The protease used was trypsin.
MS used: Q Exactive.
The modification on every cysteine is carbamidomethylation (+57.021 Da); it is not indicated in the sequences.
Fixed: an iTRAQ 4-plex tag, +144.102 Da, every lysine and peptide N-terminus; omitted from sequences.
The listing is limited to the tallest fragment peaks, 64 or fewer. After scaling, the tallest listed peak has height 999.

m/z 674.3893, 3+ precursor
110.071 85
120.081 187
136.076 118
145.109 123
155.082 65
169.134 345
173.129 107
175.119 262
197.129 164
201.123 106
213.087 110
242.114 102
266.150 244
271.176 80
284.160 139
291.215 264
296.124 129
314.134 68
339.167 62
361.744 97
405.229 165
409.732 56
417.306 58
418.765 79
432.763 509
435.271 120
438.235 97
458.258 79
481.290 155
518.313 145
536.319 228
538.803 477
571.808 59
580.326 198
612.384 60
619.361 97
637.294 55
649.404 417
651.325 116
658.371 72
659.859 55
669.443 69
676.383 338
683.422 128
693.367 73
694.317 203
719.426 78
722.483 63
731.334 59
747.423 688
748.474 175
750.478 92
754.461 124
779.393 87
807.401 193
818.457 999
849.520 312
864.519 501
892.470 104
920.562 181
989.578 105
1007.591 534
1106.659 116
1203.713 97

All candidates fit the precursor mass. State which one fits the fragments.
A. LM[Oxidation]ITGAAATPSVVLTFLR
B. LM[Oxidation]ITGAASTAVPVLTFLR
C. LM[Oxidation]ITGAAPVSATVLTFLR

Option C. Match counts for b and y ions: 12 for A, 12 for B and 16 for C.

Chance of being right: 99%
Matched peaks:
imm F	120.081
tag ion	145.109
internal-PV-CO	169.134
internal-TV-CO	173.129
y1	175.119
internal-PV	197.129
internal-TV	201.123
internal-PVS-H2O	266.150
y2-NH3	271.176
internal-PVS	284.160
b2	405.229
y3	435.271
b3	518.313
y4	536.319
b5-CH4SO	612.384
b4	619.361
y5	649.404
b5-H2O	658.371
b5	676.383
b6-CH4SO	683.422
a6	719.426
b6	747.423
y6	748.474
b7-CH4SO	754.461
b7	818.457
y7	849.520
y8	920.562
y9-H2O	989.578
y9	1007.591
y10	1106.659
y11	1203.713